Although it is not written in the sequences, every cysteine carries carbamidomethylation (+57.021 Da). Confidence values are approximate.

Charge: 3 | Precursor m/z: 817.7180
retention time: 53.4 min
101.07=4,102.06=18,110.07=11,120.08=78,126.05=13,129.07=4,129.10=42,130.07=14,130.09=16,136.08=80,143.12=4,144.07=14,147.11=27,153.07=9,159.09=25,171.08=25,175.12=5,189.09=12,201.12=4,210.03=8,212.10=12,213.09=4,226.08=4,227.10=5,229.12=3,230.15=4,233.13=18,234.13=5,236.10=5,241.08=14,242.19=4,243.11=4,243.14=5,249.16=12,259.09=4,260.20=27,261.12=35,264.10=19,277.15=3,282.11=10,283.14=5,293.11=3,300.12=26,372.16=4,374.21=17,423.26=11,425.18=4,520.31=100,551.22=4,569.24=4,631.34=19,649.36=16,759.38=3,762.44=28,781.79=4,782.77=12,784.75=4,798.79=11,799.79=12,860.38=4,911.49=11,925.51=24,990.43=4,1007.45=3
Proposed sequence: [Acetyl]-EQWTKYEEENFYLEPYLK [very high]
Modifications: acetylation on the N-terminus; Monoisotopic mass: 2450.1318 Da; Mass error: +0.1 ppm; Share of listed intensity explained: 75%; Measured neutral mass: 2450.132 Da; Order not fixed by the main ion series: E1-Q2, W3-E7, E8-F11
Identified fragments:
y4	520.31
imm Y	136.08
imm F	120.08
y1-H2O	129.10
internal PY	261.12
y6	762.44
y1	147.11
y2	260.20
b2	300.12
imm W	159.09
y7	925.51
y5-H2O	631.34
imm E	102.06
internal PY-CO	233.13
internal PYL	374.21
y1-NH3	130.09
y5	649.36
internal EE-H2O	241.08
a1	144.07
internal YL-CO	249.16
y3	423.26
b2-H2O	282.11
internal EP	227.10
internal LE	243.14
y2-H2O	242.19
imm Q	101.07
internal TK	230.15
b4-H2O	569.24
internal NFY	425.18
b7-NH3	990.43
internal EE	259.09
b6-H2O	860.38
internal YE	293.11
b7	1007.45
internal YL	277.15

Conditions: Species sampled: Homo sapiens. Experimental condition: material: ejaculated spermatozoa. The proteins had been digested by trypsin. For these spectra the fragmentation method was HCD.